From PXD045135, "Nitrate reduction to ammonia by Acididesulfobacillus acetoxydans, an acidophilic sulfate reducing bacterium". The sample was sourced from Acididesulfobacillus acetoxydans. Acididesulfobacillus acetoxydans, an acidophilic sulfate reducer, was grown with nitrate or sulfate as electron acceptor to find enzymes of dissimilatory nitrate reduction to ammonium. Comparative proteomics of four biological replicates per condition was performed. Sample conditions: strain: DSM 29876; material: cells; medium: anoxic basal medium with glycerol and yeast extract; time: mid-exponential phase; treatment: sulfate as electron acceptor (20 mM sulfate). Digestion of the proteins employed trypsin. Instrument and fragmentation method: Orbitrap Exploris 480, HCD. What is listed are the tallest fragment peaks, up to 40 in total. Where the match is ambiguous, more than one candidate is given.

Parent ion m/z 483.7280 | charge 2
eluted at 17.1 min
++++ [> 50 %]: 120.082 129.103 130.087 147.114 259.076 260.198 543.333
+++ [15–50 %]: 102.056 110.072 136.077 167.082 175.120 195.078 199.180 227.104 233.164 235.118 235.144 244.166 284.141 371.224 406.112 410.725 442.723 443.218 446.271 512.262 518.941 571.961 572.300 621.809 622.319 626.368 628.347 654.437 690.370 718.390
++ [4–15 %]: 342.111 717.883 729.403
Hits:
- EM(+15.99)M(+15.99)PWLK, 99%
Molecular formula: C43H67N9O12S2 | Theoretical neutral mass: 965.4351 Da | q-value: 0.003 | Protein's organism: Acididesulfobacillus acetoxydans | Residues the ladder does not order: E1-M2, P4-W5
Interpreted peaks: 102.056 [a1] | 129.103 [y1-H2O] | 130.087 [y1-NH3] | 147.114 [y1] | 259.076 [b2-H2O] | 260.198 [y2] | 406.112 [b3-H2O] | 543.333 [y4] | 626.368 [y5-CH4SO] | 690.370 [y5]